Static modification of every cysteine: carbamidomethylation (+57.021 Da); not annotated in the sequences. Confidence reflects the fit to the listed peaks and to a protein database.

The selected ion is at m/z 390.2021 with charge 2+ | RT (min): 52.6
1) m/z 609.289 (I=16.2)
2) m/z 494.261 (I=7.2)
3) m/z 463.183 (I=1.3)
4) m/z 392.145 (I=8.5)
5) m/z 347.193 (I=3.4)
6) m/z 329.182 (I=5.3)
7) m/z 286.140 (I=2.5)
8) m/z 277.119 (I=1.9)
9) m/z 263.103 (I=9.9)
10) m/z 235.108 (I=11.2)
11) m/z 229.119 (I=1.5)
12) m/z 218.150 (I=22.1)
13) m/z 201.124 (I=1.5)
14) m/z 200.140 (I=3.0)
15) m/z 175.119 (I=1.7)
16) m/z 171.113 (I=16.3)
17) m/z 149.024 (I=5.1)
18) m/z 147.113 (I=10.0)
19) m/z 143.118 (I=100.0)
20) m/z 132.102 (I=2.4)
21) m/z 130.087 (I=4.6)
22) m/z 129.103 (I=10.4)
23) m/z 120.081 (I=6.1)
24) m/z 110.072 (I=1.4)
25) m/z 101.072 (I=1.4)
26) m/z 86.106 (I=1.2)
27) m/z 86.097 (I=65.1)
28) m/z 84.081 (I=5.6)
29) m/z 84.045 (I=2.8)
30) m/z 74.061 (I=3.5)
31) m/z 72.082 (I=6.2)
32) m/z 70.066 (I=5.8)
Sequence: GLDFEAK - very high
Mods: none
Molecular formula: C35H54N8O12
Precursor error: +4.5 ppm
Explained intensity: 92%
Bond coverage: 5 of 6
Protein: Cadherin-1 (Cdh1, P09803)
Neutral mass: 778.390 Da
Assignments: 143.118 is a2 | 86.097 is L/I immonium | 218.150 is y2 | 171.113 is b2 | 609.289 is y5 | 235.108 is DF-CO internal | 129.103 is y1-H2O | 147.113 is y1 | 263.103 is DF internal | 392.145 is DFE internal | 494.261 is y4 | 120.081 is F immonium | 84.081 is K-NH3 immonium | 329.182 is y3-H2O | 130.087 is y1-NH3 | 347.193 is y3 | 200.140 is y2-H2O | 84.045 is E-H2O immonium | 286.140 is b3 | 277.119 is FE internal | 201.124 is y2-NH3 | 229.119 is LD internal | 463.183 is DFEA internal

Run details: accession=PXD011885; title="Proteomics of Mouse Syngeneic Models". The sample was obtained from Mus musculus. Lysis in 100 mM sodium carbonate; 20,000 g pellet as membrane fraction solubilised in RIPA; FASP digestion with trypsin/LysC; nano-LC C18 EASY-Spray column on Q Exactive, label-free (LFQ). Sample details: strain: F9; tumor type: teratocarcinoma; extract: membrane-enriched fraction. The proteins had been digested by trypsin. MS/MS on Q Exactive, fragmentation by HCD.